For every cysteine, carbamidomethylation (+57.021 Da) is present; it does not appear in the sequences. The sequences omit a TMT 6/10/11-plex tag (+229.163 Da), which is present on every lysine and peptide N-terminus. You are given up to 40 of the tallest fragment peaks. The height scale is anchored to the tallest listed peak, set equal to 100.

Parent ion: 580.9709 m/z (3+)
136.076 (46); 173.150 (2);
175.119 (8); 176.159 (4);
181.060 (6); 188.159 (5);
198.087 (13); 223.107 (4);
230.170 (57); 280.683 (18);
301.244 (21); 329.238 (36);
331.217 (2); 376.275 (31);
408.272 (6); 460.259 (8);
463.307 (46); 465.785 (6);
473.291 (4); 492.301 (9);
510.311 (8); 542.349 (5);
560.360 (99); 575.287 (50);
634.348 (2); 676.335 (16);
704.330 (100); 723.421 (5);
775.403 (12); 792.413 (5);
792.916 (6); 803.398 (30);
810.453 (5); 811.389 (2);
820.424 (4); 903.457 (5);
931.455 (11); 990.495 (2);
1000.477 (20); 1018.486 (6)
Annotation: imm(Y) at 136.076 | whole tag at 230.170 | y3(2+) at 280.683 | b1 at 331.217 | y1 at 376.275 | b2 at 460.259 | y2 at 463.307 | y3-18 at 542.349 | y3 at 560.360 | b3 at 575.287 | a4 at 676.335 | b4 at 704.330 | y4 at 723.421 | a5 at 775.403 | b5 at 803.398 | y5 at 810.453 | a6 at 903.457 | b6 at 931.455 | a7 at 990.495 | b7-18 at 1000.477 | b7 at 1018.486
What it could be: {"TEDEVQSYPSK": 0.99}
Mods: only the fixed ones; Mass error: -4.3 ppm; Backbone bonds with an ion: 10 of 10; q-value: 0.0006; Protein: Claudin-18 (CLDN18, P56856); Position in protein: 247-257; Species: Homo sapiens; Measured neutral mass: 1739.891 Da

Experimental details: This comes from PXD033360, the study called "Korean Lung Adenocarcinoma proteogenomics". Species sampled: Homo sapiens. Conditions of this sample: material: lung tissue; clinical group: never-smoker lung adenocarcinoma without EGFR or ALK alteration; extract: tryptic peptides, high-pH reversed-phase fraction, global proteome; fraction: 15. Digested with trypsin. Instrument used: Q Exactive. Fragmentation used: HCD.